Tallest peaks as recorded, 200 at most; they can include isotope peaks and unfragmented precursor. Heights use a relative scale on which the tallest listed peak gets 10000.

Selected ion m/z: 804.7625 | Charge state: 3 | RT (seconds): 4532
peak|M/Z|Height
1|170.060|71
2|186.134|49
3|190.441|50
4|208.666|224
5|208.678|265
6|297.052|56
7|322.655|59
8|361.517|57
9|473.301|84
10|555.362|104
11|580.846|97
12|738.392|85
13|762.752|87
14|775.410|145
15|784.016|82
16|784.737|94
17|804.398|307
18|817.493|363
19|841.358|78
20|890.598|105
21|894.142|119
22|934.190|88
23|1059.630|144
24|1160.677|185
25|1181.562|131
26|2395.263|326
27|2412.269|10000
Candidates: {"ERINVYYNEATGGKYVPRAVL": "90%"}
Modified residues: none
Calculated monoisotopic mass: 2411.2597 Da
Precursor mass error: +2.5 ppm
Protein match: Tubulin beta-4B chain (TUBB4B, P68371)
Residues whose order the peaks leave open: E1-Y6, Y7-E9, Y15-V16, P17-L21
Annotated peaks:
- 473.301: y8(2+)
- 555.362: y5
- 580.846: y11(2+)
- 775.410: b6
- 817.493: y7
- 1059.630: y10
- 1160.677: y11
- 1181.562: b9
- 2412.269: p

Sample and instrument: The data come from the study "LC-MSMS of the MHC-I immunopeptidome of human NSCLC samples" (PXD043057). Species sampled: Homo sapiens. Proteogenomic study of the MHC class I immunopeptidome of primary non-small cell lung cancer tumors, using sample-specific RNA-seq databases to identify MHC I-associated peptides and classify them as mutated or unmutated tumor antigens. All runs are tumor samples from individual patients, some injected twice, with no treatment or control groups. Sample conditions: material: lung tumor tissue; clinical group: non-small cell lung carcinoma; extract: MHC class I immunoprecipitation (W6/32), eluted peptides. A protease was not used on the sample before the peptides were measured. MS instrument: orbitrap.